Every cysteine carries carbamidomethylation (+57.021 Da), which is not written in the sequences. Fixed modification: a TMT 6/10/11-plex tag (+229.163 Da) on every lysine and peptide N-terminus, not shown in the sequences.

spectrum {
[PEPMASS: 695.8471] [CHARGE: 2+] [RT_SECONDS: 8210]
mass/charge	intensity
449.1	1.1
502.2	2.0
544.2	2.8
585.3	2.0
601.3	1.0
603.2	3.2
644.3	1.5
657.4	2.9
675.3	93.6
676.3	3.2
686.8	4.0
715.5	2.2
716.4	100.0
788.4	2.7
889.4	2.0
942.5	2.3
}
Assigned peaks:
449.1  y4
585.3  b4-H2O
603.2  b4
657.4  y6-H2O
675.3  y6
676.3  y6 isotope
686.8  p-H2O++
716.4  b5
788.4  y7
942.5  b7
Candidate peptides:
- NSATIPESDDL 0.90
PTMs: only the fixed ones
Formula: C55[13C]4H96N13[15N]O24
Calculated monoisotopic mass: 1389.6826 Da
Error: -2.2 ppm
Share of listed intensity explained: 95%
Bond coverage: 3 of 10
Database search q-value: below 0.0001
Residues whose order the peaks leave open: N1-T4, P6-E7, S8-L11

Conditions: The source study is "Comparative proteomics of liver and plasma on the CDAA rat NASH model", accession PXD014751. The specimen is from Rattus norvegicus. The digesting enzyme was trypsin. Data were collected with CID fragmentation on Orbitrap Fusion Lumos. Fragment masses are of low resolution, good to about 0.5 m/z.